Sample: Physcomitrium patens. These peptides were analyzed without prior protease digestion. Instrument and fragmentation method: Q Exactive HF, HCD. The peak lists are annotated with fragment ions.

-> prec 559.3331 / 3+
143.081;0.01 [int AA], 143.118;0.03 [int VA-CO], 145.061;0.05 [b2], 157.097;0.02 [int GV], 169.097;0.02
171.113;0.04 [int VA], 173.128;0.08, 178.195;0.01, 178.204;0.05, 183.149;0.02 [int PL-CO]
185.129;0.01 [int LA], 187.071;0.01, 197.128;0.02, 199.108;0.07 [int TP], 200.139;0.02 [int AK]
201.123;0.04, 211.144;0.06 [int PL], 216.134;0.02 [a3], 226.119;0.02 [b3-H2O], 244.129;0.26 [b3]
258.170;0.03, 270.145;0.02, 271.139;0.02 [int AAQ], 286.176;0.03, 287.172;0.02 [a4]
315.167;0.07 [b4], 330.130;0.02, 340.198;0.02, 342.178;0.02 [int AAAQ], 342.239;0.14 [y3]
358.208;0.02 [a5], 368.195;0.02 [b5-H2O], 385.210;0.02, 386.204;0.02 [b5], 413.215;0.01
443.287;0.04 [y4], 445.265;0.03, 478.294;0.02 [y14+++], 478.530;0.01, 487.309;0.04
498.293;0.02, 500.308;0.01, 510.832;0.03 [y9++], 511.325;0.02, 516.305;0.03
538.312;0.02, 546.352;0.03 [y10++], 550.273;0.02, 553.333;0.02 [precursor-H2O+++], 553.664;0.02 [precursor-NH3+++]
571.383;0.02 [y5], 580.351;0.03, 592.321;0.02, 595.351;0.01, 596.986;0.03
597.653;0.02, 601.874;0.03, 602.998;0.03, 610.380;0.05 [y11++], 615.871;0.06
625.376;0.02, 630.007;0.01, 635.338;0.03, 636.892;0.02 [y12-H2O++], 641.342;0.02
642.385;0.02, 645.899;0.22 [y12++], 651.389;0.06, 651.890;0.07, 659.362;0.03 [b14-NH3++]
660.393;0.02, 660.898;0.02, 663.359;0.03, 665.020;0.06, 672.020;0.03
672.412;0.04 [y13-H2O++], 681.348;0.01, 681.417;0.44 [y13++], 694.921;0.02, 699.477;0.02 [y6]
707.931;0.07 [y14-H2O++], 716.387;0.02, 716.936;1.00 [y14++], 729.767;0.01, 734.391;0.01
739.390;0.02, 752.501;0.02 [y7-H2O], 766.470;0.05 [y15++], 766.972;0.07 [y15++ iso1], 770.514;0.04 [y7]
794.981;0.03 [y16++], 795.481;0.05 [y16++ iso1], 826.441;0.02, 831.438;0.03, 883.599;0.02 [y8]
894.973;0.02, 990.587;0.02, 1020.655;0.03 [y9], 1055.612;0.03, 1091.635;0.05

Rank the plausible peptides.
SGVAAAQAHLAKKTPLI (99%)